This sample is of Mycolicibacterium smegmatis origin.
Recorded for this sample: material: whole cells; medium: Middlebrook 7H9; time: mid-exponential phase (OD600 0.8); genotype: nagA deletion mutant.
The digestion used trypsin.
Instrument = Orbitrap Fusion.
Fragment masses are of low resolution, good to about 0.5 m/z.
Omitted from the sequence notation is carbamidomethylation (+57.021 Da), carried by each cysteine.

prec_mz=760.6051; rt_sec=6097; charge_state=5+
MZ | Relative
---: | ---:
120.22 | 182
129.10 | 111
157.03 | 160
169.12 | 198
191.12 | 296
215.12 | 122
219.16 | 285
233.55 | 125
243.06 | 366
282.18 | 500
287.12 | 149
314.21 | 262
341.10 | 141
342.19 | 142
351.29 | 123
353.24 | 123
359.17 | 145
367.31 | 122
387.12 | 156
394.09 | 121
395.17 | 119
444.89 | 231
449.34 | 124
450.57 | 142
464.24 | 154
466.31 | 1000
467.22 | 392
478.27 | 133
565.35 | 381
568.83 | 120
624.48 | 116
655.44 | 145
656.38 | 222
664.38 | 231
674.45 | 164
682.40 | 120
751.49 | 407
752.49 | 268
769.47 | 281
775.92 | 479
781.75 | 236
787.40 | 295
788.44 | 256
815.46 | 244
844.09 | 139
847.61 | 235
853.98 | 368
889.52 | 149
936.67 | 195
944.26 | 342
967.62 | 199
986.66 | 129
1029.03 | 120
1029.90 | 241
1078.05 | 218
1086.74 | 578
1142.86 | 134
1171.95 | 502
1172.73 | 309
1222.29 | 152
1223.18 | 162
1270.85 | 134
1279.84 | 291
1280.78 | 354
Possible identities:
1. FASSLPALLAGGGVDTGIDSVALHHYLTFHSVVPPPR (firm)
Share of listed intensity explained: 46%; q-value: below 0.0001; Protein: asparagine synthase (glutamine-hydrolyzing) (MSMEI_2532, I7FBU9); Taxon: Mycolicibacterium smegmatis; Precursor neutral mass: 3797.989 Da
Ions assigned: a2 191.12, b2 219.16, y3-H2O 351.29, y8++ 444.89, y4 466.31, y4 isotope 467.22, a5 478.27, y5 565.35, y10++ 568.83, b7-H2O 656.38, y6 664.38, b7 674.45, y7 751.49, b8-H2O 769.47, y21+++ 781.75, b8 787.40, y22+++ 815.46, y14++ 844.09, y18++ 1029.03, y19++ 1086.74, y21++ 1171.95, y22++ 1222.29, y23-H2O++ 1270.85, y23++ 1279.84